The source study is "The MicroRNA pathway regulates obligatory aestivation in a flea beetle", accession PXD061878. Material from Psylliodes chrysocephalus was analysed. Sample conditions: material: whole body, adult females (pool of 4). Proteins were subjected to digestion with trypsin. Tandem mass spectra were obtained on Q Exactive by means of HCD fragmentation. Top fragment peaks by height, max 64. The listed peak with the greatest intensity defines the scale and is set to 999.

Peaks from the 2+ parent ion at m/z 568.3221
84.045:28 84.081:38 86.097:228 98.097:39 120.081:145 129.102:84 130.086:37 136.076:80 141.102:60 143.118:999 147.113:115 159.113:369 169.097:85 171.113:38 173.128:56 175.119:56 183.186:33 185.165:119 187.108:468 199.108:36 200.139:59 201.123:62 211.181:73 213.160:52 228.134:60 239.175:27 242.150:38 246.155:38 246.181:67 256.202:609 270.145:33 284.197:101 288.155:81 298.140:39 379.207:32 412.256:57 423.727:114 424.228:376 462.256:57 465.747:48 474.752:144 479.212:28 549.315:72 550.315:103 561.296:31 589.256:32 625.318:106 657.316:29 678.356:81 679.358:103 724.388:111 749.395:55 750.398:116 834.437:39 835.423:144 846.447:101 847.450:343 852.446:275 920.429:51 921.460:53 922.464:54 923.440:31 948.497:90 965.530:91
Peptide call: [Carbamidomethyl]-IIQVYSEVK
Reliability: good, 85%
Alternatives: n/a
PTMs: carbamidomethylation on the N-terminus; Formula: C52H86N12O16; Theoretical neutral mass: 1134.6285 Da; Backbone bonds with an ion: 7 of 8; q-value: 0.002; Protein: ATP synthase subunit b (PSYICH_LOCUS5346, A0A9P0CQM4); Residues: 188-196; Taxon: Psylliodes chrysocephalus; Observed mass: 1134.630 Da; Residues whose order the peaks leave open: S6-E7
Peak identities:
143.12  a1
256.20  a2
852.45  y7
86.10  L/I immonium
835.42  y7-NH3
474.75  y8-NH3++
147.11  y1
724.39  y6
625.32  y5
284.20  b2
965.53  y8
948.50  y8-NH3
129.10  y1-H2O
136.08  Y immonium
246.18  y2
228.13  internal-QV
200.14  internal-QV-CO
412.26  b3
462.26  y4
834.44  y7-H2O
171.11  b1
242.15  internal-IQ
84.08  K-NH3 immonium
130.09  y1-NH3
479.21  internal-VYSE
84.05  E-H2O immonium